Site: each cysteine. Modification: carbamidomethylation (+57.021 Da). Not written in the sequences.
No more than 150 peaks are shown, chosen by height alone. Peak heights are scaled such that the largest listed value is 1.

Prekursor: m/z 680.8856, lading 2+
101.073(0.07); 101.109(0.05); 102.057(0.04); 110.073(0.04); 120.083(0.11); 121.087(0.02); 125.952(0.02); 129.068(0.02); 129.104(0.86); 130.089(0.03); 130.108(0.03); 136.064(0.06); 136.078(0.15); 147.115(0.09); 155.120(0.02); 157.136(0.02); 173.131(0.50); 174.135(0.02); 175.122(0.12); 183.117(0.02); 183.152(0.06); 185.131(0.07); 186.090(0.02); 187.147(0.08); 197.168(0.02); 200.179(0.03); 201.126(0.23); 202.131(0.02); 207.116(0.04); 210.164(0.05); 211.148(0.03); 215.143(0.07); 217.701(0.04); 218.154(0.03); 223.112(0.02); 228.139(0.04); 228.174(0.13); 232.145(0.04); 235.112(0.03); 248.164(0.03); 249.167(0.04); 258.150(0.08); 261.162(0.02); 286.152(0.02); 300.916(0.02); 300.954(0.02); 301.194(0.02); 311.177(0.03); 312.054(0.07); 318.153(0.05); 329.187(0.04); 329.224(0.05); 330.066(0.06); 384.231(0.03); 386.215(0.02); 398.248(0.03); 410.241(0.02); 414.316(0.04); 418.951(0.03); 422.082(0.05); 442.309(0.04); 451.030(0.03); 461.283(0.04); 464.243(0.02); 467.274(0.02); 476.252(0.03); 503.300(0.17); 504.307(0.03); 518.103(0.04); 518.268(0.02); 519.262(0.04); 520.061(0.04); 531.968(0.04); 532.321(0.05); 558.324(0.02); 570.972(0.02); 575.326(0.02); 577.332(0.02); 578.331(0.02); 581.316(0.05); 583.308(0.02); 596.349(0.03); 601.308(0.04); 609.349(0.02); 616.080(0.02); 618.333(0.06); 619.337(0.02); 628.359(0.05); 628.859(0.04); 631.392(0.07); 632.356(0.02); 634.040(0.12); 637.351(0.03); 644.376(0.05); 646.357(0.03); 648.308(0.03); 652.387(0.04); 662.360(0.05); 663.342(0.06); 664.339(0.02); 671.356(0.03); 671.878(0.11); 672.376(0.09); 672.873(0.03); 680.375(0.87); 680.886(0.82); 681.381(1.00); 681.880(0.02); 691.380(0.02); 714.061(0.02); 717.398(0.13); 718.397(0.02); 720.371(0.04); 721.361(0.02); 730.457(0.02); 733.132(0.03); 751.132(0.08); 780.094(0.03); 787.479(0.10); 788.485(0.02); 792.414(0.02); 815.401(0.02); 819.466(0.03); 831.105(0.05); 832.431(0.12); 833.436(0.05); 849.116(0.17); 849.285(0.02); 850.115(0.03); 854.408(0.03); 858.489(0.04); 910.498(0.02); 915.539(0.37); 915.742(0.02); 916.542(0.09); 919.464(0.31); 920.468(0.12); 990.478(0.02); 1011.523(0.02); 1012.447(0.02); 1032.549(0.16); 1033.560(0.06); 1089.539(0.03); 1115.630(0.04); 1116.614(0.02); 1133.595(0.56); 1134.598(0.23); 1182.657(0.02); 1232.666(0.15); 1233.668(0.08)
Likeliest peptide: KVTLSDVDSLQR
Posterior probability: 99%
Modifications: none
Molecular formula: C57H101N17O21
Matched intensity: 34%
Cleavages seen: 9 of 11
Measured neutral mass: 1359.757 Da
Stretches of unproven order: S9-Q11
Interpreted peaks: 680.886 = prec++, 1133.595 = y10, 919.464 = y8, 1134.598 = y10 isotope, 503.300 = y4, 1032.549 = y9, 1232.666 = y11, 228.174 = b2, 717.398 = y6, 832.431 = y7, 920.468 = y8 isotope, 175.122 = y1, 671.878 = prec-H2O++, 672.376 = prec-H2O++ isotope, 1233.668 = y11 isotope, 101.073 = imm(Q), 618.333 = y5, 1033.560 = y9 isotope, 101.109 = a1, 644.376 = b6, 833.436 = y7 isotope, 329.224 = b3, 210.164 = b2-H2O, 601.308 = y5-NH3, 414.316 = a4, 442.309 = b4, 329.187 = SLQ internal, 311.177 = SLQ-H2O internal, 672.873 = prec-H2O++ 2nd isotope, 200.179 = a2, 211.148 = b2-NH3, 504.307 = y4 isotope, 815.401 = y7-NH3, 718.397 = y6 isotope, 619.337 = y5 isotope, 286.152 = y2-NH3

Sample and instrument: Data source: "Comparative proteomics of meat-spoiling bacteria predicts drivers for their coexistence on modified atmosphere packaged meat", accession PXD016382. Recorded for this sample: material: bacterial cells; medium: meat simulation medium; time: exponential growth phase. Protease used: trypsin. Note that the data were acquired on Q Exactive HF-X with HCD fragmentation.